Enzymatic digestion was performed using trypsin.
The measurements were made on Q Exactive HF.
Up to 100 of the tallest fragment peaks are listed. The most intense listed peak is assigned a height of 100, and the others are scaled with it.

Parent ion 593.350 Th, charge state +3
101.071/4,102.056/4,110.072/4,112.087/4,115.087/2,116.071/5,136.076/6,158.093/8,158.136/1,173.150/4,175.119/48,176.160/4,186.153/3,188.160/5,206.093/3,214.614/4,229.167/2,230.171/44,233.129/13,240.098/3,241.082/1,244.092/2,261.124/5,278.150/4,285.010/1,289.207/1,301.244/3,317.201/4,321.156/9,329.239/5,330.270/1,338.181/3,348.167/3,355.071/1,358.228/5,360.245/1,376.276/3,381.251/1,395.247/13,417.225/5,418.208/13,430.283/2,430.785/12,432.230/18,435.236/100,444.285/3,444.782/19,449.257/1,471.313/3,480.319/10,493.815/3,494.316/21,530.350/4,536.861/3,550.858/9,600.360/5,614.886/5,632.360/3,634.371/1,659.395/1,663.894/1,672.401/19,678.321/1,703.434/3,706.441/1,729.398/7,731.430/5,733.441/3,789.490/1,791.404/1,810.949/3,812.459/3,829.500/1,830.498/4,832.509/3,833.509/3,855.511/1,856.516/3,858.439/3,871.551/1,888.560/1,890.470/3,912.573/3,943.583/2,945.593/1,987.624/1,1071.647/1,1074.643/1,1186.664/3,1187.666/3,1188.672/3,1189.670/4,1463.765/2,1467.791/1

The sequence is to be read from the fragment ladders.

The precursor ion at m/z 593.350 carries charge 3+, so its neutral mass is 1777.028 Da.

y series | from C-terminus | start H2O + H+ (19.018):
y1 175.119: +156.101 = R
y2 338.181: +163.062 = Y
y3 435.236: +97.055 = P
y5 678.321: +243.085 = possibly D + Q, or E + N, or G + W
y6 791.404: +113.083 = L/I
y7 890.470: +99.066 = V
From: last y ion; to: whole peptide (MH+); difference: 887.57 = a stretch of undetermined residues

b ladder (N-terminus first), start = proton (1.007):
b1 317.201: +316.194 = S with the terminal +229.16
b2 432.230: +115.029 = D
b3 789.490: +357.260 = K(+229.16)
b4 888.560: +99.070 = V
b5 987.624: +99.064 = V

Partial sequence: (+229.16)-SDK(+229.16)VVL[243.085]PYR. Each L may be isoleucine.

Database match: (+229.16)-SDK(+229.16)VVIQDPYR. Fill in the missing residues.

- QD: calculated 243.086, observed 243.085
Whole peptide: calculated 1777.014 Da, measured 1777.028.

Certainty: 99%
Marked peaks: 175.119 y1; 338.181 y2; 435.236 y3; 678.321 y5; 791.404 y6; 890.470 y7; 317.201 b1; 432.230 b2; 789.490 b3; 395.247 b3^2; 888.560 b4; 444.782 b4^2; 987.624 b5; 494.316 b5^2; 550.858 b6^2; 614.886 b7^2; 672.401 b8^2; 158.093 y1-NH3; 321.156 y2-NH3; 417.225 y3-H2O; 418.208 y3-NH3; 663.894 b8-NH3^2; 289.207 a1; 233.129 int. PY-CO; 244.092 int. QD; 261.124 int. PY; 101.071 immonium Q; 112.087 immonium R-NH3; 136.076 immonium Y; 230.171 whole tag